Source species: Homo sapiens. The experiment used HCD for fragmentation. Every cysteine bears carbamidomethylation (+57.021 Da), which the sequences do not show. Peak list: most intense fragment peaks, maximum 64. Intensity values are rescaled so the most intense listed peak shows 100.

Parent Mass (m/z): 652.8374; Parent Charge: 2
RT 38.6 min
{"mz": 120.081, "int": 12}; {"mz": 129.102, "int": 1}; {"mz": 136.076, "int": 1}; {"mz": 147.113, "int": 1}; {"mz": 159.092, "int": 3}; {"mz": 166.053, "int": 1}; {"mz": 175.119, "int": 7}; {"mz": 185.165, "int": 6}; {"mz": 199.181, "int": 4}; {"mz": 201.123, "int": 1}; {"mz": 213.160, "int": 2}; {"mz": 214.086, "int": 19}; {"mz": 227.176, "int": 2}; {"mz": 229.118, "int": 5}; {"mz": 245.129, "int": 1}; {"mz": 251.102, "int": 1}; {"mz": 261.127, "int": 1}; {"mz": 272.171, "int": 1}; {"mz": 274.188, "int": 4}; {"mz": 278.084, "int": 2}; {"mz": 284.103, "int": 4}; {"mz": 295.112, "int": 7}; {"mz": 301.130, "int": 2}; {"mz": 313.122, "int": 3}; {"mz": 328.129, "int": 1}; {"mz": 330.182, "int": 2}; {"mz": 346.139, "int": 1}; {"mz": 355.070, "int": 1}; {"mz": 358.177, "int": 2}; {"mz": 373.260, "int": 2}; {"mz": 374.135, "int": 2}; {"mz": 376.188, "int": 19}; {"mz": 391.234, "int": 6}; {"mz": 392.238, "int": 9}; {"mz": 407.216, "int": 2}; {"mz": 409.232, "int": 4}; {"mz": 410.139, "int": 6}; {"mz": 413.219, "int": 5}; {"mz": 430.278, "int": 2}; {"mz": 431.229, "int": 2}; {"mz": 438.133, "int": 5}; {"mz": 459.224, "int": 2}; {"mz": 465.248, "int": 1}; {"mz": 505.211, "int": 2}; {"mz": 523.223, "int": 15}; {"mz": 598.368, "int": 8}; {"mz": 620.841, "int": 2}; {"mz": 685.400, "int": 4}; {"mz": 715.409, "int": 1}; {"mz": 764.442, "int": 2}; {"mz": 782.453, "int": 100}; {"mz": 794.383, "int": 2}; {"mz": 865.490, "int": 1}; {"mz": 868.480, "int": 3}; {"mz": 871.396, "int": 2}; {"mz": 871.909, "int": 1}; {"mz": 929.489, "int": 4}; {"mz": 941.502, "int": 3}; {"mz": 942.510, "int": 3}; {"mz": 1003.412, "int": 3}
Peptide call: LDFM(+15.99)PSPQVVR
Reliability: almost certain, 99%
Other candidates: none close
Formula: C58H93N15O17S; Backbone bonds with an ion: 8 of 10; Organism: Homo sapiens; Observed mass: 1303.660 Da
Matched peaks:
{"mz": 120.081, "int": 12} imm F; {"mz": 129.102, "int": 1} ?; {"mz": 136.076, "int": 1} ?; {"mz": 147.113, "int": 1} ?; {"mz": 159.092, "int": 3} ?; {"mz": 166.053, "int": 1} ?; {"mz": 175.119, "int": 7} y1+; {"mz": 185.165, "int": 6} ?; {"mz": 199.181, "int": 4} ?; {"mz": 201.123, "int": 1} a2+; {"mz": 213.160, "int": 2} ?; {"mz": 214.086, "int": 19} ?; {"mz": 227.176, "int": 2} ?; {"mz": 229.118, "int": 5} b2+; {"mz": 245.129, "int": 1} ?; {"mz": 251.102, "int": 1} ?; {"mz": 261.127, "int": 1} ?; {"mz": 272.171, "int": 1} ?; {"mz": 274.188, "int": 4} y2+; {"mz": 278.084, "int": 2} ?; {"mz": 284.103, "int": 4} ?; {"mz": 295.112, "int": 7} FM(+15.99) internal; {"mz": 301.130, "int": 2} ?; {"mz": 313.122, "int": 3} ?; {"mz": 328.129, "int": 1} ?; {"mz": 330.182, "int": 2} ?; {"mz": 346.139, "int": 1} ?; {"mz": 355.070, "int": 1} ?; {"mz": 358.177, "int": 2} b3-H2O+; {"mz": 373.260, "int": 2} y3+; {"mz": 374.135, "int": 2} ?; {"mz": 376.188, "int": 19} b3+; {"mz": 391.234, "int": 6} ?; {"mz": 392.238, "int": 9} ?; {"mz": 407.216, "int": 2} ?; {"mz": 409.232, "int": 4} ?; {"mz": 410.139, "int": 6} DFM(+15.99) internal; {"mz": 413.219, "int": 5} ?; {"mz": 430.278, "int": 2} ?; {"mz": 431.229, "int": 2} ?; {"mz": 438.133, "int": 5} ?; {"mz": 459.224, "int": 2} b4-CH4SO+; {"mz": 465.248, "int": 1} y8++; {"mz": 505.211, "int": 2} b4-H2O+; {"mz": 523.223, "int": 15} b4+; {"mz": 598.368, "int": 8} y5+; {"mz": 620.841, "int": 2} parent-CH4SO++; {"mz": 685.400, "int": 4} y6+; {"mz": 715.409, "int": 1} ?; {"mz": 764.442, "int": 2} y7-H2O+; {"mz": 782.453, "int": 100} y7+; {"mz": 794.383, "int": 2} ?; {"mz": 865.490, "int": 1} y8-CH4SO+; {"mz": 868.480, "int": 3} ?; {"mz": 871.396, "int": 2} ?; {"mz": 871.909, "int": 1} ?; {"mz": 929.489, "int": 4} y8+; {"mz": 941.502, "int": 3} ?; {"mz": 942.510, "int": 3} ?; {"mz": 1003.412, "int": 3} ?